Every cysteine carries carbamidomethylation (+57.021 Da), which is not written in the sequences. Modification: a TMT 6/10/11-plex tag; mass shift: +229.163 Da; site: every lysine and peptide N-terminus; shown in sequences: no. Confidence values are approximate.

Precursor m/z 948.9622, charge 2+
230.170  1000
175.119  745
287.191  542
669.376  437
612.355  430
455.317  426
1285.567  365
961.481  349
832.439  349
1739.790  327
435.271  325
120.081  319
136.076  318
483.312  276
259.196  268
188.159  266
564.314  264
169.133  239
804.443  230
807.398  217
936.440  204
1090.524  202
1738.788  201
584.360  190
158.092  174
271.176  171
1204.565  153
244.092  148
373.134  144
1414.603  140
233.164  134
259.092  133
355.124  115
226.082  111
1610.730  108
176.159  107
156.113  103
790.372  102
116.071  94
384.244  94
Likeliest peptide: GPVEGYEENEEFLR
Confidence: 0.99
Chemical formula: C81[13C]4H126N19[15N]O29; Share of listed intensity explained: 86%; Bonds covered: 12 of 13; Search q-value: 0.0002; Precursor neutral mass: 1895.910 Da; Residues the ladder does not order: F12-L13
Fragment annotation: 175.119 y1; 435.271 y3; 564.314 y4; 807.398 y6; 936.440 y7; 1285.567 y10; 1414.603 y11; 1610.730 y13; 287.191 b1; 384.244 b2; 483.312 b3; 612.355 b4; 669.376 b5; 832.439 b6; 961.481 b7; 1090.524 b8; 1204.565 b9; 158.092 y1-NH3; 271.176 y2-NH3; 790.372 y6-NH3; 259.196 a1; 455.317 a3; 584.360 a4; 804.443 a6; 226.082 internal EN-H2O; 244.092 internal EN; 259.092 internal EE; 355.124 internal EEN-H2O; 373.134 internal EEN; 120.081 F immonium; 136.076 Y immonium; 230.170 intact tag

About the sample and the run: The sample is from Homo sapiens. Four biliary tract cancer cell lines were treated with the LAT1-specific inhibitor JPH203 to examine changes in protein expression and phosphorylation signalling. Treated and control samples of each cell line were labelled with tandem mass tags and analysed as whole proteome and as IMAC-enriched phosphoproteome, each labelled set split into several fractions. Conditions of this sample: strain: KKU-100; material: biliary tract cancer cells; extract: whole proteome. Proteolytic enzyme: trypsin. The peptides were measured on Q Exactive.